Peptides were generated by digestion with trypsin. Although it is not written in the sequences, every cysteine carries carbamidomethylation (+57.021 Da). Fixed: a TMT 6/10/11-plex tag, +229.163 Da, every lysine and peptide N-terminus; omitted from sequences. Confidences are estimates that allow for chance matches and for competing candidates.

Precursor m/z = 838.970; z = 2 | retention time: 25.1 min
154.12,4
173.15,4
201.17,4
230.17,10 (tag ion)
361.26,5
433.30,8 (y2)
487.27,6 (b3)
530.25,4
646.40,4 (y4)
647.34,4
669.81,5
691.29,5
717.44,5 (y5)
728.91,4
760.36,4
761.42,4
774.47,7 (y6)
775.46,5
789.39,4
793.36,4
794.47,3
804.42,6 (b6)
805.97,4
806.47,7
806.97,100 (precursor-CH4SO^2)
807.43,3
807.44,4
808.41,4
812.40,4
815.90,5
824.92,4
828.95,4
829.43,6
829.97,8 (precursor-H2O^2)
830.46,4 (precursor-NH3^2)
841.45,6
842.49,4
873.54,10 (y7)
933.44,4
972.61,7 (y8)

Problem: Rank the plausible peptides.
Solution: GAEAM[+15.9949]VVGANVGK
Est. probability: 99%

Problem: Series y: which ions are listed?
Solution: y2, y4, y5, y6, y7 and y8.

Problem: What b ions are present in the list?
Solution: b3 and b6.